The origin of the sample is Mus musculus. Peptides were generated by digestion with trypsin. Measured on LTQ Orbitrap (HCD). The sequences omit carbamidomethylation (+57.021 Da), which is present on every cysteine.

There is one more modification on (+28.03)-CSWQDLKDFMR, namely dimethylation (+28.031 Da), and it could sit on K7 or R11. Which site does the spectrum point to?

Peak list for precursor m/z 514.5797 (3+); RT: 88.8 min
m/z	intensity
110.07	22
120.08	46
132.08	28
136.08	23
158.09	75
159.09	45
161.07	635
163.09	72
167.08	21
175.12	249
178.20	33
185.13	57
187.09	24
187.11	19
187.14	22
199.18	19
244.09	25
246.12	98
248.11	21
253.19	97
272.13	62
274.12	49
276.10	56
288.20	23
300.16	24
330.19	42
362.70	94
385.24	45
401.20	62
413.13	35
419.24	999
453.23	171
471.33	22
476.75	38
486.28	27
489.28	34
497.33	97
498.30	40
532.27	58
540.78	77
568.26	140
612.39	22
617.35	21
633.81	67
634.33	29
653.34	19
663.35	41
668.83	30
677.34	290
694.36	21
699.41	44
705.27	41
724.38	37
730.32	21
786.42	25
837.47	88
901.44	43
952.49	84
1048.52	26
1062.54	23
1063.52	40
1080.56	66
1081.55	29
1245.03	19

Compatible with y(1)+ at 175.12, y(3)+ at 453.23 and y(4)+ at 568.26: K7. Not compatible: R11. The site is K7, and the peptide is written (+28.03)-CSWQDLK(+28.03)DFMR.

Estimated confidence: 0.90
Explained peaks:
| m/z | ion |
|---|---|
| 120.08 | Imm-F |
| 158.09 | y(1)-NH3+ |
| 159.09 | Imm-W |
| 161.07 | a(1)+ |
| 175.12 | y(1)+ |
| 244.09 | int QD |
| 246.12 | int SW-CO |
| 248.11 | a(2)+ |
| 274.12 | int SW |
| 276.10 | b(2)+ |
| 362.70 | y(5)++ |
| 385.24 | int DLK(+28.03) |
| 419.24 | y(6)++ |
| 453.23 | y(3)+ |
| 476.75 | y(7)++ |
| 540.78 | y(8)++ |
| 568.26 | y(4)+ |
| 633.81 | y(9)++ |
| 668.83 | y(10)-NH3++ |
| 677.34 | y(10)++ |
| 705.27 | b(5)+ |
| 724.38 | y(5)+ |
| 837.47 | y(6)+ |
| 952.49 | y(7)+ |
| 1062.54 | y(8)-H2O+ |
| 1063.52 | y(8)-NH3+ |